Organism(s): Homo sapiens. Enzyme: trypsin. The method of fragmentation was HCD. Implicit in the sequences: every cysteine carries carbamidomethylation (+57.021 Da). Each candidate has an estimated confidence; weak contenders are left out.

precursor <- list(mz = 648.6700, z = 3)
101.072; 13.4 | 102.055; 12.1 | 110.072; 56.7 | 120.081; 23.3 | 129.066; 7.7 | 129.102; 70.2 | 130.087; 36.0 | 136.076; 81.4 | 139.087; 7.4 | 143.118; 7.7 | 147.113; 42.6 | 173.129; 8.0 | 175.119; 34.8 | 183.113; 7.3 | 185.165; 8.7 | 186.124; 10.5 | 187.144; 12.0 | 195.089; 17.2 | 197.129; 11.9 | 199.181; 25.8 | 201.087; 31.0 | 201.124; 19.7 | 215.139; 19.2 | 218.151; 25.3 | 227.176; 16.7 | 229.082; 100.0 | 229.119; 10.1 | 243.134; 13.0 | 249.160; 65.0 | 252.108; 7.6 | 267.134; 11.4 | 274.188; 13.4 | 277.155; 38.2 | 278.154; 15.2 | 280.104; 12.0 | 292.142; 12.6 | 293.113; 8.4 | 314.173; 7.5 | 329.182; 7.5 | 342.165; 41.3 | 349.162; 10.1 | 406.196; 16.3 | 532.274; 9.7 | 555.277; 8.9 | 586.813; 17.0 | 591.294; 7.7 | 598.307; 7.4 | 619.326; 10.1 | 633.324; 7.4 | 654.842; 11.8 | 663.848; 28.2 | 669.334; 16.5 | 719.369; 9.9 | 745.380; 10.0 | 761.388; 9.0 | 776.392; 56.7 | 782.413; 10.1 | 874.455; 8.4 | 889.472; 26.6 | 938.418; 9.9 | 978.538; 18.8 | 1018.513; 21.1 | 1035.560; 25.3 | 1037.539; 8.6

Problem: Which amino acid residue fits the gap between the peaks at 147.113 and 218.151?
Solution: Subtraction gives 71.038, which matches the residue mass of alanine (A) (71.037).

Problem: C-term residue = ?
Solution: Lysine (K)

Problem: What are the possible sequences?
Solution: (+42.01)-ADIIYPGHGPVIHNAEAK
Match confidence: 0.99
Runners-up: none found

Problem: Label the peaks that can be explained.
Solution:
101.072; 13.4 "none" | 102.055; 12.1 "imm E" | 110.072; 56.7 "imm H" | 120.081; 23.3 "none" | 129.066; 7.7 "none" | 129.102; 70.2 "y1-H2O" | 130.087; 36.0 "y1-NH3" | 136.076; 81.4 "imm Y" | 139.087; 7.4 "none" | 143.118; 7.7 "none" | 147.113; 42.6 "y1" | 173.129; 8.0 "none" | 175.119; 34.8 "none" | 183.113; 7.3 "none" | 185.165; 8.7 "none" | 186.124; 10.5 "none" | 187.144; 12.0 "none" | 195.089; 17.2 "internal-GH" | 197.129; 11.9 "internal-PV" | 199.181; 25.8 "internal-II-CO" | 201.087; 31.0 "a2" | 201.124; 19.7 "y2-NH3" | 215.139; 19.2 "none" | 218.151; 25.3 "y2" | 227.176; 16.7 "internal-II" | 229.082; 100.0 "b2" | 229.119; 10.1 "internal-DI" | 243.134; 13.0 "none" | 249.160; 65.0 "internal-IY-CO" | 252.108; 7.6 "internal-HN" | 267.134; 11.4 "none" | 274.188; 13.4 "none" | 277.155; 38.2 "internal-IY" | 278.154; 15.2 "none" | 280.104; 12.0 "none" | 292.142; 12.6 "internal-PGH" | 293.113; 8.4 "none" | 314.173; 7.5 "a3" | 329.182; 7.5 "y3-H2O" | 342.165; 41.3 "b3" | 349.162; 10.1 "internal-PGHG" | 406.196; 16.3 "none" | 532.274; 9.7 "y5" | 555.277; 8.9 "none" | 586.813; 17.0 "y11^2+" | 591.294; 7.7 "none" | 598.307; 7.4 "none" | 619.326; 10.1 "none" | 633.324; 7.4 "none" | 654.842; 11.8 "y13-H2O^2+" | 663.848; 28.2 "y13^2+" | 669.334; 16.5 "y6" | 719.369; 9.9 "none" | 745.380; 10.0 "y14^2+" | 761.388; 9.0 "none" | 776.392; 56.7 "none" | 782.413; 10.1 "y7" | 874.455; 8.4 "none" | 889.472; 26.6 "none" | 938.418; 9.9 "none" | 978.538; 18.8 "y9" | 1018.513; 21.1 "none" | 1035.560; 25.3 "y10" | 1037.539; 8.6 "none"

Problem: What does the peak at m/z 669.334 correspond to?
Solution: For m/z 669.334, the assignment is y6: the last 6 residues (HNAEAK), charge 1+.

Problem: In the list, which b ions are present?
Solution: b2 and b3.